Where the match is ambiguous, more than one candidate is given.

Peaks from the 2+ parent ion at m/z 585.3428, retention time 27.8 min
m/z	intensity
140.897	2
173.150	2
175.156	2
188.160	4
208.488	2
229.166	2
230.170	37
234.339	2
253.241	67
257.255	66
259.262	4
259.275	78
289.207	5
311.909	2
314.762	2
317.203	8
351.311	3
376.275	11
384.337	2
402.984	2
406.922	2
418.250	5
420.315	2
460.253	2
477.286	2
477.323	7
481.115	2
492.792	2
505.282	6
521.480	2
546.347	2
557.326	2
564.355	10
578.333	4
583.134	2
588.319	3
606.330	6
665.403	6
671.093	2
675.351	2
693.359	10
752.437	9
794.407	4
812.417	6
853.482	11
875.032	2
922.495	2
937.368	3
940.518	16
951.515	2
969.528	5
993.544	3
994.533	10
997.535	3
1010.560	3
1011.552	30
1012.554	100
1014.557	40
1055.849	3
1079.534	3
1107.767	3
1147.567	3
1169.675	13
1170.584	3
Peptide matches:
  [TMT6plex]-STSTSTK[TMT6plex] (99%)
Calculated mass: 1168.6705 Da | Precursor mass error: +0.5 ppm | Source protein: DnaJ homolog subfamily B member 6 (MGAL_10B043089, A0A8B6E247) | Residues the ladder does not order: none
Peak identities: 230.170 whole tag; 289.207 a1; 317.203 b1; 376.275 y1; 418.250 b2; 477.286 a3; 477.323 y2; 505.282 b3; 546.347 y3-H2O; 564.355 y3; 578.333 a4; 588.319 b4-H2O; 606.330 b4; 665.403 y4; 675.351 b5-H2O; 693.359 b5; 752.437 y5; 794.407 b6; 853.482 y6; 1169.675 p

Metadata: This sample is of Mytilus galloprovincialis origin. Sample details: run type: fraction series; material: gills; mixed conditions: control, solvent control (acetone) and TDCPP 10 µg/L at 7 and 28 days; extract: high pH reversed-phase peptide fraction; fraction: fraction 4. Proteolysis: trypsin. The data come from LTQ Orbitrap Elite.